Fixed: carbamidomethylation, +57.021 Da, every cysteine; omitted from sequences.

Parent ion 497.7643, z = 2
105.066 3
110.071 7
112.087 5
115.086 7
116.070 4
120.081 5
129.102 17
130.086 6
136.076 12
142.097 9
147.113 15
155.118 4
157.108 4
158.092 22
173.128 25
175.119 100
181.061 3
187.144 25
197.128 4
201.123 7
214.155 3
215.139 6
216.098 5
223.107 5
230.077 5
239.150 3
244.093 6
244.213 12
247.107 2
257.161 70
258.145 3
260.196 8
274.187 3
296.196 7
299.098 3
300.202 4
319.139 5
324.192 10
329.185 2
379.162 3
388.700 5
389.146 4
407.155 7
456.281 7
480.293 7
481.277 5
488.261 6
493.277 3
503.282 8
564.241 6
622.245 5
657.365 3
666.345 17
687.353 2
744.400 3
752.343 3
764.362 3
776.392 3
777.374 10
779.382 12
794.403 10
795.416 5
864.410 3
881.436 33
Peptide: LSQYNEIK
Estimated confidence: 99%
Elemental formula: C44H71N11O15
Error: +0.9 ppm
Explained intensity: 32%
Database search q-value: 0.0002
From protein: Serine/threonine-protein phosphatase (EHI_199120, C4LWV7)
Location: 256-263
Organism: Entamoeba histolytica
Labelled peaks: 129.102 [y_1-H2O] | 130.086 [y_1-NH3] | 136.076 [imm(Y)] | 147.113 [y_1] | 173.128 [a_2] | 201.123 [b_2] | 260.196 [y_2] | 329.185 [b_3] | 379.162 [internal SQY] | 388.700 [y_6-H2O(2+)] | 389.146 [internal YNE-H2O] | 407.155 [internal YNE] | 503.282 [y_4] | 666.345 [y_5] | 776.392 [y_6-H2O] | 777.374 [y_6-NH3] | 794.403 [y_6] | 864.410 [y_7-NH3] | 881.436 [y_7]

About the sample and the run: Source species: Entamoeba histolytica HM-1:IMSS. Digestion of the proteins employed trypsin. MS instrument: Orbitrap Fusion Lumos.